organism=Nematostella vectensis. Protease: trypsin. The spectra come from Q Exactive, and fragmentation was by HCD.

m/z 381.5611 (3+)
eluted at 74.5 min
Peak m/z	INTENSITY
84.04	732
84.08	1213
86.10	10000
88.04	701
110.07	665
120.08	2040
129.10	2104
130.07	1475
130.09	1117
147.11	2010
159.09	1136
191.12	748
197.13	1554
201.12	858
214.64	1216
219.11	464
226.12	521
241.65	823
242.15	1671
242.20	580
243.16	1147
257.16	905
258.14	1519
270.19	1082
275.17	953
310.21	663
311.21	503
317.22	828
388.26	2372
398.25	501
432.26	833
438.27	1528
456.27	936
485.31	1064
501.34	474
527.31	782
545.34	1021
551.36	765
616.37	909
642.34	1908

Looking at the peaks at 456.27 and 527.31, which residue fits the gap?
Peak-to-peak difference 71.04; matches alanine (A), residue mass 71.04.

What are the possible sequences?
RLWADLIQK, confident

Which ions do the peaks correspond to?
{"Q-NH3 immonium": 84.04, "K-NH3 immonium": 84.08, "L/I immonium": 86.10, "D immonium": 88.04, "y1-H2O+": 129.10, "y1-NH3+": 130.09, "y1+": 147.11, "W immonium": 159.09, "internal IQ": 242.15, "a2+": 242.20, "y2-H2O+": 257.16, "y2-NH3+": 258.14, "b2+": 270.19, "y2+": 275.17, "y3+": 388.26, "b3+": 456.27, "y4+": 501.34, "b4+": 527.31, "y5+": 616.37, "b5+": 642.34}